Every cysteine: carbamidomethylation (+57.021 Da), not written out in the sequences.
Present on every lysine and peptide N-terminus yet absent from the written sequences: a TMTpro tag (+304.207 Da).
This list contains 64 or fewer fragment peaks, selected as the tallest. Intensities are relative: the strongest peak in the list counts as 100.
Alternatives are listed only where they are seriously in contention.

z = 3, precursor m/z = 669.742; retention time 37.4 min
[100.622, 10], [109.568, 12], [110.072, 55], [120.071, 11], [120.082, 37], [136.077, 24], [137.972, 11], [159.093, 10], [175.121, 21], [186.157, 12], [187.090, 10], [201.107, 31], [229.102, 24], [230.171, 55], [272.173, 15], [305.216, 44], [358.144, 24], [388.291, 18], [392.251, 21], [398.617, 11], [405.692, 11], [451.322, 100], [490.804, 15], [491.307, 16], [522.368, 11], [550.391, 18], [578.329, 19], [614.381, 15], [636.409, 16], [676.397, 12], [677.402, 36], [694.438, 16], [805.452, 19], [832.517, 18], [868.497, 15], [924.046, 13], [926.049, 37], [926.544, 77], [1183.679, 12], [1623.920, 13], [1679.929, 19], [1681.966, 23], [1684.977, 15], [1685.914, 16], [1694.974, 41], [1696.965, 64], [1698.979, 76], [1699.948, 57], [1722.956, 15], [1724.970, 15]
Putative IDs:
- SWVQTLRPVNAK	near certain
Formula: C79[13C]14H153N21[15N]4O23
Calculated monoisotopic mass: 2006.1922 Da
Intensity explained: 23%
Backbone bonds with an ion: 8 of 11
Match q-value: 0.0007
Protein: Tripeptidyl-peptidase 2 (Tpp2, Q64514)
Measured neutral mass: 2006.204 Da
Order not fixed by the main ion series: T5-R7, P8-V9
Annotation: y1 +K = 451.322, y2 +A = 522.368, y3 +N = 636.409, y5 +PV = 832.517, b1 +S = 392.251, b2 +W = 578.329, b3 +V = 677.402, b4 +Q = 805.452, Imm-W = 159.093, intact tag = 305.216

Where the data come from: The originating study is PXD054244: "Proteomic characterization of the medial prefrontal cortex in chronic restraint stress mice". Sample from Mus musculus. Experimental condition: material: medial prefrontal cortex. The digesting enzyme was trypsin. Mass spectrometer used: Orbitrap Fusion Lumos.